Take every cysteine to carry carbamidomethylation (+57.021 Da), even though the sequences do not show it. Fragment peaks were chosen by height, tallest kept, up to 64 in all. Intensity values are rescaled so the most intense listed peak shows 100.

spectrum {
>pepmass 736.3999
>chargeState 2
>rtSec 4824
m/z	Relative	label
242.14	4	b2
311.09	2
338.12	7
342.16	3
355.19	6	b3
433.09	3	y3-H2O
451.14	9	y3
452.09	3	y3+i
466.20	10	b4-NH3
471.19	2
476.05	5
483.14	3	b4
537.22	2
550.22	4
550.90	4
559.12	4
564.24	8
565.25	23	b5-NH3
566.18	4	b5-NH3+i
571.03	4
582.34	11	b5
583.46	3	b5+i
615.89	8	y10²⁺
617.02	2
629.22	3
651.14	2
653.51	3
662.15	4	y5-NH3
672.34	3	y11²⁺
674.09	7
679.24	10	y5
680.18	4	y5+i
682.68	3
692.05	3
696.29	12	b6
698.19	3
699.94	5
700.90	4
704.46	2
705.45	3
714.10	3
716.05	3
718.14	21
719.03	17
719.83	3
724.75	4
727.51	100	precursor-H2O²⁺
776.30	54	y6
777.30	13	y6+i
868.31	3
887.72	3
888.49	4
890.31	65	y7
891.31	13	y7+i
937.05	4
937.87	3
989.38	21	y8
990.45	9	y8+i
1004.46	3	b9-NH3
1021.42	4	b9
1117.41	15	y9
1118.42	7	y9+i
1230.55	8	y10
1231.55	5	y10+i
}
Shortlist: {"QLIQVNPDILM(diox)R": "85%"}
Mods: dioxidation on M11 | Chemical formula: C63H110N18O20S | Calculated mass: 1470.7864 Da | Bond coverage: 8 of 11 | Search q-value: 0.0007 | Species: Escherichia coli | Neutral mass: 1470.785 Da | Order not fixed by the main ion series: D8-I9, L10-R12

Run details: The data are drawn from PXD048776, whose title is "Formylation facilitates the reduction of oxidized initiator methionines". The sample originates from Escherichia coli. Digestion protease: trypsin. The fragments were produced by CID. Fragment m/z values are accurate only to about 0.5.